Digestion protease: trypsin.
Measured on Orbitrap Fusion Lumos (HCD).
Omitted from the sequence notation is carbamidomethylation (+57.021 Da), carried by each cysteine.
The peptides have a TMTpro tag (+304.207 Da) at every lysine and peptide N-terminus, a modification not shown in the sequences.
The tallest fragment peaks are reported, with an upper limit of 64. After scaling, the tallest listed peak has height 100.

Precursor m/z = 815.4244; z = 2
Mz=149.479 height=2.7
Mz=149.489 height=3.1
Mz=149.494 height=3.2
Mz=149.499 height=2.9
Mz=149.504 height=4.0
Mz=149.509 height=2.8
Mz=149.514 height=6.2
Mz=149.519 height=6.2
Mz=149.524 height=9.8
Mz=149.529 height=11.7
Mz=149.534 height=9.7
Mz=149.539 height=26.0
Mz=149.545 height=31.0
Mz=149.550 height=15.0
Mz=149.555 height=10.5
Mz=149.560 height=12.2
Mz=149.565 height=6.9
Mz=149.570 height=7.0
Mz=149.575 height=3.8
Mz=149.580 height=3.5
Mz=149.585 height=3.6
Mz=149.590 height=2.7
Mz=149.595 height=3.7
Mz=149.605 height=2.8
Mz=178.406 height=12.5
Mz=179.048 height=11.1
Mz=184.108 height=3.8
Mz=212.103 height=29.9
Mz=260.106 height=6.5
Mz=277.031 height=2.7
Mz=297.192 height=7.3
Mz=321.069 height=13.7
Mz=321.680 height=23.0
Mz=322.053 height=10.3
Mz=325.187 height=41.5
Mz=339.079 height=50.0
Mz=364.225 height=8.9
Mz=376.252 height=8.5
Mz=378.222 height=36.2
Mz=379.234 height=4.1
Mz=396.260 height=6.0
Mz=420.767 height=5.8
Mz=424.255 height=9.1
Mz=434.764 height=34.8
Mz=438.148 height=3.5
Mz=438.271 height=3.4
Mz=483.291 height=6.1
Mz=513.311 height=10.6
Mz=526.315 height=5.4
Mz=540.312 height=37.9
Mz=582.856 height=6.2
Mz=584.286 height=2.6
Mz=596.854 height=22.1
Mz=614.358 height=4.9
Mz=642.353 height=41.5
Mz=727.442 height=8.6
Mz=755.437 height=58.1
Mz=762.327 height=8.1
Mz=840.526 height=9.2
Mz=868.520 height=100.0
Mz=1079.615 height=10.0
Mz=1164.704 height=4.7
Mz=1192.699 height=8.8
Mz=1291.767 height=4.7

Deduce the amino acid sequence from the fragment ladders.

The precursor ion at m/z 815.4244 carries charge 2+, so its neutral mass is 1628.834 Da.

The y series is read from the C-terminus and starts from water plus a proton (19.018):
y1 179.048: +160.030 = C(+57.02)
y2 339.079: +160.031 = C(+57.02)
y3 438.148: +99.069 = V
y? 762.327: +324.179 = an unassigned stretch
Going from the last y ion to the whole peptide (MH+): 867.51 = an unassigned stretch

b series, read from the N-terminus, starting from a proton (1.007):
b1 376.252: +375.245 = A with the terminal +304.21
b2 513.311: +137.059 = H
b3 642.353: +129.042 = E
b4 755.437: +113.084 = L/I
b5 868.520: +113.083 = L/I
b7 1079.615: +211.095 = a gap that may be N + P (this step gives no order)
b8 1192.699: +113.084 = L/I
b9 1291.767: +99.068 = V
What remains between the final b ion and the whole peptide (MH+, less water)? 320.06 = maybe C(+57.02) + C(+57.02)

Combined: AHELL[211.095]LVCC. These steps give only the mass of each gap. L is written for L/I.

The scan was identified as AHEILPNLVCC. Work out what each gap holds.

PN weighs 211.096, for the gap of 211.095.
Calculated mass 1628.834 Da; observed 1628.834 Da.

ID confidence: 99%
Peaks accounted for: b5 = 868.520 | b4 = 755.437 | y2 = 339.079 | int LPN = 325.187 | b3 = 642.353 | b7++ = 540.312 | b5++ = 434.764 | int PN = 212.103 | b8++ = 596.854 | y2-H2O = 321.069 | y1 = 179.048 | b2 = 513.311 | b7 = 1079.615 | a5 = 840.526 | int PNLV = 424.255 | b8 = 1192.699 | a4 = 727.442 | b1 = 376.252 | y6 = 762.327 | int VC = 260.106 | b6++ = 483.291 | a3 = 614.358 | b9 = 1291.767 | a8 = 1164.704 | int PN-CO = 184.108 | y3 = 438.148 | int ILPN = 438.271 | int PNLVC = 584.286